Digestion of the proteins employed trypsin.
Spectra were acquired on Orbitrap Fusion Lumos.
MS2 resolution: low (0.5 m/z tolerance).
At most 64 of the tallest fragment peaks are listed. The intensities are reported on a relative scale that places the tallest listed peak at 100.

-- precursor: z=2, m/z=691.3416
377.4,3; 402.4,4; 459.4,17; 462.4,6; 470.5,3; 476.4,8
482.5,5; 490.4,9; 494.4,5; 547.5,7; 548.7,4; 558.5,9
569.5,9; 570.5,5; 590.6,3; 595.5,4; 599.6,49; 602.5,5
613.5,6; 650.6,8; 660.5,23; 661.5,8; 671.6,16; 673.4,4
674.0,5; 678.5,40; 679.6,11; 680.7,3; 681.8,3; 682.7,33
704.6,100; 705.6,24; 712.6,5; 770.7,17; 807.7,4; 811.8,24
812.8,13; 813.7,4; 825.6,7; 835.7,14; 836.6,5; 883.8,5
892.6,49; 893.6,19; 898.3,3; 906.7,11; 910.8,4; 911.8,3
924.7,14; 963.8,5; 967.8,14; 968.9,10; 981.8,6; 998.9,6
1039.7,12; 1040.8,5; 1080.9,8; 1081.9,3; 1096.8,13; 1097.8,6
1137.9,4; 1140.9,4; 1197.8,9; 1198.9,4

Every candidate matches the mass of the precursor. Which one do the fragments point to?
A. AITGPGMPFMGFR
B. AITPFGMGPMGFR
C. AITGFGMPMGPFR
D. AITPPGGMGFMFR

C - AITGFGMPMGPFR.

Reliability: 0.99
Fragment assignments: 402.4: y3-NH3, 459.4: y4-NH3, 462.4: a5, 476.4: y4, 490.4: b5, 547.5: b6, 599.6: y11(2+), 650.6: a7, 660.5: b7-H2O, 661.5: b7-H2O+i, 678.5: b7, 679.6: b7+i, 682.7: p-H2O(2+), 704.6: y6, 705.6: y6+i, 835.7: y7, 836.6: y7+i, 892.6: y8, 893.6: y8+i, 906.7: b9, 963.8: b10, 1039.7: y9, 1040.8: y9+i, 1096.8: y10, 1097.8: y10+i, 1197.8: y11, 1198.9: y11+i